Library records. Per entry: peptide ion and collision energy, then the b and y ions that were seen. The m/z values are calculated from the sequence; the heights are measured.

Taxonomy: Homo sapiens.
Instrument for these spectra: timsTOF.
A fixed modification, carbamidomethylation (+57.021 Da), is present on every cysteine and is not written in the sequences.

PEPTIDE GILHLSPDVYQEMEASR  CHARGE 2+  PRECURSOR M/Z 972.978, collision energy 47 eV
421.256 90 b4
534.340 100 b5
621.372 52 b6
1112.504 49 y9
1227.531 50 y10
1324.584 71 y11
1411.616 33 y12

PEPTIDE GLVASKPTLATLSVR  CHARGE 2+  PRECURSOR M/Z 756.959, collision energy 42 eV
270.181 47 b3
341.218 86 b4
361.219 30 y3
428.250 74 b5
474.303 50 y4
556.345 49 b6
575.351 36 y5
646.388 73 y6
754.446 26 b8
759.472 42 y7
860.520 71 y8
957.573 100 y9
1085.668 8 y10
1152.699 40 b12
1172.700 58 y11
1342.805 48 y13

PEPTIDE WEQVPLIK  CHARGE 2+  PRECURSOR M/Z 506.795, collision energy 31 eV
260.197 36 y2
316.129 41 b2
373.281 71 y3
470.334 100 y4
569.402 79 y5
697.461 78 y6
753.393 60 b6
826.503 49 y7

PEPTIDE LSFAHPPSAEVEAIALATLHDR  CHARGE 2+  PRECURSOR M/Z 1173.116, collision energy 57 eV
419.229 52 b4
556.288 100 b5
641.337 65 y5
653.341 57 b6
837.425 97 b8
896.495 73 y8
908.462 88 b9
1009.579 52 y9
1136.573 44 b11
1308.727 23 y12

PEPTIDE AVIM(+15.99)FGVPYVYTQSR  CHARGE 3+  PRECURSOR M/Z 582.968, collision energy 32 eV
458.730 63 y7(2+)
491.257 86 y4
507.256 57 y8(2+)
578.301 76 b5
635.322 92 b6
732.353 53 y12(2+)
734.391 46 b7
831.443 100 b8
916.452 36 y7
994.507 16 b9

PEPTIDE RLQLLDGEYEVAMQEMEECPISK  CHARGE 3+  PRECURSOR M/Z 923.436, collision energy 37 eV
398.251 34 b3
444.282 48 y4
511.335 29 b4
544.790 100 b9(2+)
604.312 15 y5
609.312 45 b10(2+)
624.419 25 b5
658.846 50 b11(2+)
691.293 30 y11(2+)
694.364 40 b12(2+)
733.355 32 y6
862.398 25 y7
888.435 41 b15(2+)
925.510 17 b8
993.438 23 y8
1018.477 49 b17(2+)
1082.998 37 b18(2+)
1088.573 25 b9
1122.481 4 y9
1163.013 46 b19(2+)
1211.540 25 b20(2+)
1217.616 25 b10
1250.539 26 y10
1316.684 21 b11